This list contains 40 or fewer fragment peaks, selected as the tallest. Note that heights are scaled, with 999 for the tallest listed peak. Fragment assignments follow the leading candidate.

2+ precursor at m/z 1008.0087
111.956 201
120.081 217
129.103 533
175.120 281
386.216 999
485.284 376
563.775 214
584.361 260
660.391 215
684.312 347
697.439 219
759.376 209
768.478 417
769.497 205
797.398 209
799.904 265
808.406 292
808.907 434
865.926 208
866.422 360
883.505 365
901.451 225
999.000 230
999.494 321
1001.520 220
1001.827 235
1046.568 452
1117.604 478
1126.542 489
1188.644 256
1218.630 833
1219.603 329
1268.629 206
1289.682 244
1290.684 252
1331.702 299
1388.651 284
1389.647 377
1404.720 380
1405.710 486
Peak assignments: 684.31 = b6; 999.49 = prec-NH3++; 1331.70 = y12; 175.12 = y1; 999.00 = prec-H2O++; 901.45 = y16++; 120.08 = F immonium; 660.39 = y5; 797.40 = b7
Peptide call: NVFEGHIGTEGVDLMLQR
Probability: 90%
Not ruled out: none in contention
Molecular formula: C87H139N25O28S | Error: +4.3 ppm | Bonds covered: 5 of 17 | Residues whose order the peaks leave open: N1-V2, F3-H6, G8-D13, L14-Q17
Likely co-fragmented peptide: RGHNFTLNADFDKVDTAAYDALVVPGGR/3 at m/z 1007.18, with 386.22 = y4; 485.28 = y5; 697.44 = y7; 768.48 = y8; 883.51 = y9; 1046.57 = y10; 1117.60 = y11; 1126.54 = b10; 1188.64 = y12; 1289.68 = y13; 1404.72 = y14

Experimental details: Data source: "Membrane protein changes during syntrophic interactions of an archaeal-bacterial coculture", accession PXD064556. The study covers Nitratidesulfovibrio vulgaris str. Hildenborough and Methanococcus maripaludis S2. Sample details: material: whole cells; medium: CCMA medium, anaerobic, 37 °C; time: stationary phase. Digestion: trypsin. Spectra were recorded on Orbitrap Exploris 480 using HCD fragmentation.